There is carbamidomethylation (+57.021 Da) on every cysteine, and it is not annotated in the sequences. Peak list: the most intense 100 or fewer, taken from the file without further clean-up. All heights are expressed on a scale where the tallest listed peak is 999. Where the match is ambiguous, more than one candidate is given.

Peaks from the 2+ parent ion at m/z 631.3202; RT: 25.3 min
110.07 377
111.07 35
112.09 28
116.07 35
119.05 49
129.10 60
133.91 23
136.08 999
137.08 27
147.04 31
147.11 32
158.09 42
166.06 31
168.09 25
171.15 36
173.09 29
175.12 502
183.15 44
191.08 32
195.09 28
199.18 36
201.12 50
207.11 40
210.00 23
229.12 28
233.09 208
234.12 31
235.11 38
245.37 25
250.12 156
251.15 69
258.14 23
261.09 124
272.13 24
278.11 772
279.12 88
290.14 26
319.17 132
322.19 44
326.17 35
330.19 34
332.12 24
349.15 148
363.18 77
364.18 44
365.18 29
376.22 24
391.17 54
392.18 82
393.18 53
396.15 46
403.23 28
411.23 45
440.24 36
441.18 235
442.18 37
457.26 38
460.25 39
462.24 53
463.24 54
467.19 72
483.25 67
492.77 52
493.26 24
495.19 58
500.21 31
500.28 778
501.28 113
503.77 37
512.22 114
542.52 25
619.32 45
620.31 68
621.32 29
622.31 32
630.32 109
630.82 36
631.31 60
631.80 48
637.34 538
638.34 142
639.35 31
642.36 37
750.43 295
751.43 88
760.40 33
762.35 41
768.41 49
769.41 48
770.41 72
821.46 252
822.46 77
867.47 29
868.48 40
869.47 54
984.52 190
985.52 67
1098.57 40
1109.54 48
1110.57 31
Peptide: YNYAIHPLDR (near certain)
Modified residues: none
Molecular formula: C58H84N16O16
Precursor error: +0.6 ppm
Share of listed intensity explained: 74%
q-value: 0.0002
Taxon: Salmo salar
Measured neutral mass: 1260.626 Da
Stretches of unproven order: none
Fragment matches: 110.07: immonium H | 111.07: immonium H isotope | 112.09: immonium R-NH3 | 136.08: immonium Y | 137.08: immonium Y isotope | 158.09: y1-NH3 | 175.12: y1 | 201.12: internal LD-CO | 207.11: internal YA-CO | 229.12: internal LD | 235.11: internal YA | 250.12: a2 | 251.15: internal IH | 261.09: b2-NH3 | 272.13: y2-H2O | 278.11: b2 | 279.12: b2 isotope | 290.14: y2 | 319.17: y5²⁺ | 322.19: internal AIH | 326.17: internal PLD | 349.15: internal NYA | 403.23: y3 | 411.23: y7²⁺ | 441.18: b3 | 442.18: b3 isotope | 462.24: internal NYAI | 483.25: y4-NH3 | 492.77: y8²⁺ | 493.26: y8²⁺ isotope | 495.19: b4-NH3 | 500.28: y4 | 501.28: y4 isotope | 512.22: b4 | 620.31: y5-NH3 | 621.32: y5-NH3 isotope | 622.31: p-H2O²⁺ | 637.34: y5 | 750.43: y6 | 751.43: y6 isotope | 762.35: b6 | 821.46: y7 | 822.46: y7 isotope | 984.52: y8 | 985.52: y8 isotope | 1098.57: y9

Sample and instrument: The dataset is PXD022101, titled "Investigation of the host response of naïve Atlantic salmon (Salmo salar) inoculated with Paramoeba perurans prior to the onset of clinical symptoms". Material from Salmo salar was analysed. Sample conditions: material: blood serum. The digesting enzyme was trypsin. Instrument: Q Exactive (fragmentation by HCD).